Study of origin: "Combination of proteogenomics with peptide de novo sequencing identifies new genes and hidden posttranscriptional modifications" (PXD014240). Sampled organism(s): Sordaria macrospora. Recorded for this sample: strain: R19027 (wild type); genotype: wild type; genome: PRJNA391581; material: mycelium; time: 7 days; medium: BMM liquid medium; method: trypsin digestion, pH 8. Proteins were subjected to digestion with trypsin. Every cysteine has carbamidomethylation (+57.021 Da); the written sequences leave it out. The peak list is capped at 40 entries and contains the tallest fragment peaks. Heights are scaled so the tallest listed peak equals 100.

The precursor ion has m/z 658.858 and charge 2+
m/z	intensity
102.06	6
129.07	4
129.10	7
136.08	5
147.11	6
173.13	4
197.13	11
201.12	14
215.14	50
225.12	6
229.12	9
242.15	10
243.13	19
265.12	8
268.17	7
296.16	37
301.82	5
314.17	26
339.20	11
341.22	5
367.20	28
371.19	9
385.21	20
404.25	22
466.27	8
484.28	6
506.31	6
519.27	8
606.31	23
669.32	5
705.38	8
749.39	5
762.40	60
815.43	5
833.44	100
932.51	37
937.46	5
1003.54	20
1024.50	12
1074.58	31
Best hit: EIAAVAGVSDGTVK
Match confidence: 99%
Competing matches: -
Modified residues: none | Molecular formula: C56H97N15O21 | Intensity explained: 84% | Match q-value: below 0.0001 | Protein: Transcription initiation factor IIB (SMACR_00825, A0A8S8ZXG2) | Neutral mass: 1315.701 Da
Fragment annotation:
- a1, 102.06
- int. AG, 129.07
- y1-H2O, 129.10
- y1, 147.11
- int. TV-CO, 173.13
- int. TV, 201.12
- a2, 215.14
- b2-H2O, 225.12
- int. AAV, 242.15
- b2, 243.13
- b3-H2O, 296.16
- b3, 314.17
- b4-H2O, 367.20
- b4, 385.21
- y4, 404.25
- b5-H2O, 466.27
- b5, 484.28
- y5, 519.27
- y6, 606.31
- y7, 705.38
- y8, 762.40
- y9-H2O, 815.43
- y9, 833.44
- y10, 932.51
- y11, 1003.54
- y12, 1074.58